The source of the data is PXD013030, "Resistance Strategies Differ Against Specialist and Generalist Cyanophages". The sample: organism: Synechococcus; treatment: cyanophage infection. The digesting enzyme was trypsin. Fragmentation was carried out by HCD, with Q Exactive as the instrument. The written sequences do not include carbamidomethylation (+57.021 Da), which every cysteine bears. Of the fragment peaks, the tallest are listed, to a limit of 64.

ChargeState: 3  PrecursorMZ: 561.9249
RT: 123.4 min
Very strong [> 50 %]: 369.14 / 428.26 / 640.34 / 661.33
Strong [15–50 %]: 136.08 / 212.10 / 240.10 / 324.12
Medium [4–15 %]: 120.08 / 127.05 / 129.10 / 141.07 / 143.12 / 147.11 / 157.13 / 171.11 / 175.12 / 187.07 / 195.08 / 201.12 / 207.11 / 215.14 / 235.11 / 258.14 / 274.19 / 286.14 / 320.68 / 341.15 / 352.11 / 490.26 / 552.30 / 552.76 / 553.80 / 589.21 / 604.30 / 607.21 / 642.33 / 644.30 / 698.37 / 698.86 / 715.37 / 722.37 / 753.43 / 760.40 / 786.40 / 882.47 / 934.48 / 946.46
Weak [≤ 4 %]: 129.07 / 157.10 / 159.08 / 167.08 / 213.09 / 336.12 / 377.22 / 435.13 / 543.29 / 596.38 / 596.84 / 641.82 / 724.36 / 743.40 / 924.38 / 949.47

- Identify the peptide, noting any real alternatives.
  ECYATLGEVGNSEVR
Conf.: 99%
Other contenders: none close

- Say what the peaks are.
  y6 661.33
Y immonium 136.08
y1 175.12
y7 760.40
y5 604.30
y2 274.19
y4 490.26
y6-NH3 644.30
b5-H2O 607.21
y9 946.46
internal GEV 286.14
b3-H2O 435.13
b8 924.38

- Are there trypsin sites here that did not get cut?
  Zero missed sites.

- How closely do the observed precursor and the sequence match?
  A theoretical m/z of 561.9263 puts the error at -2.4 ppm.

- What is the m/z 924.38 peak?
  The m/z 924.38 peak is b8, meaning the first 8 residues (ECYATLGE), charge 1+.

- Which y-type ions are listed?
  y1, y2, y4, y5, y6, y7 and y9.